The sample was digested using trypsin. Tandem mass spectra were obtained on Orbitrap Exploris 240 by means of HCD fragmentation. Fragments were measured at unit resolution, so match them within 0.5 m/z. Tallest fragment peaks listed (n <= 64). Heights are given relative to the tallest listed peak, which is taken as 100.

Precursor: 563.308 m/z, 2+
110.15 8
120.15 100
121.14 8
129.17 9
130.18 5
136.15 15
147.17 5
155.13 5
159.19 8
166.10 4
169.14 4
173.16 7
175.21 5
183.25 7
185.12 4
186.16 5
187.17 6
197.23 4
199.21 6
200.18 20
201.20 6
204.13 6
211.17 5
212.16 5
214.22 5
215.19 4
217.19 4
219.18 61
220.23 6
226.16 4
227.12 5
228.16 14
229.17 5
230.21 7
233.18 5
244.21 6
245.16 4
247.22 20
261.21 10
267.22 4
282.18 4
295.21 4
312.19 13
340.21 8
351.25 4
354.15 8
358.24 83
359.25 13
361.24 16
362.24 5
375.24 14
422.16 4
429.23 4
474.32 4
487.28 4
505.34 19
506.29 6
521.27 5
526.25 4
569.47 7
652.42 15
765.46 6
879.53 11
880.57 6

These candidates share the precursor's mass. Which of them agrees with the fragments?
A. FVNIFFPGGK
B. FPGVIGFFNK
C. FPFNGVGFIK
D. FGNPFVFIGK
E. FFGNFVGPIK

The answer is A, FVNIFFPGGK. Totals of matched b and y ions: 11 for A, 3 for B, 4 for C, 3 for D and 2 for E.

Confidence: 0.99
Peaks accounted for:
129.17 y1-H2O
147.17 y1
186.16 y2-H2O
187.17 y2-NH3
204.13 y2
219.18 a2
244.21 y3-NH3
247.22 b2
261.21 y3
340.21 y4-H2O
358.24 y4
359.25 y4+i
361.24 b3
362.24 b3+i
474.32 b4
487.28 y5-H2O
505.34 y5
506.29 y5+i
652.42 y6
765.46 y7
879.53 y8
880.57 y8+i